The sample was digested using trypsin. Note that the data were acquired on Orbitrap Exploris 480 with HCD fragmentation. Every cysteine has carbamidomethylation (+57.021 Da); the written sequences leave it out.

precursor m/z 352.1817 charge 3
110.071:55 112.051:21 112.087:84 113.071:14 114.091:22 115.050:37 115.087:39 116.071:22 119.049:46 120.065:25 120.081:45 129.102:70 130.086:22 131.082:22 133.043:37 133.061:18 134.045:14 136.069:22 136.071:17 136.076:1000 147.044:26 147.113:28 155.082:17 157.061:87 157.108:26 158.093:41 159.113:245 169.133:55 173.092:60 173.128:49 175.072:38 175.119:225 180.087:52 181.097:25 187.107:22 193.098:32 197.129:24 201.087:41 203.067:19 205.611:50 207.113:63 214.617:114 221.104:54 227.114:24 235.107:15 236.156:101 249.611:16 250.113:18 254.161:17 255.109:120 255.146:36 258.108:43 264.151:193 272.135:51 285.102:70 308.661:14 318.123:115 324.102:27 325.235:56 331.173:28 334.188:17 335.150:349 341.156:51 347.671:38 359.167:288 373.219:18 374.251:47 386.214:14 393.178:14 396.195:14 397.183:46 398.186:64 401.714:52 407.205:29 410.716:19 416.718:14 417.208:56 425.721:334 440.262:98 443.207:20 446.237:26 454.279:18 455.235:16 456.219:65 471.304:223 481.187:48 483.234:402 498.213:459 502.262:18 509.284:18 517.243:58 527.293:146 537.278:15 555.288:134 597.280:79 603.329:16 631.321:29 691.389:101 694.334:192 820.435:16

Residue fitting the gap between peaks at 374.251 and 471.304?
That is a gap of 97.053, so it matches proline (P) (residue mass 97.053).

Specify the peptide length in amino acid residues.
Residue count: 9.

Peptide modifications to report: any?
The answer is no.

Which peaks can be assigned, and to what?
mz,ion
175.119,y1 +R
374.251,y3 +AK
471.304,y4 +P
236.156,y4 2+
691.389,y6 +GY
820.435,y7 +E
410.716,y7 2+
446.237,y8 2+ +A
235.107,b2 +YA
157.108,y1-H2O
158.093,y1-NH3
454.279,y4-NH3
401.714,y7-H2O 2+
207.113,a2
258.108,int AEG
112.087,imm(R-NH3)
136.076,imm(Y)

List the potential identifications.
* YAEGYPAKR (confidence 0.99)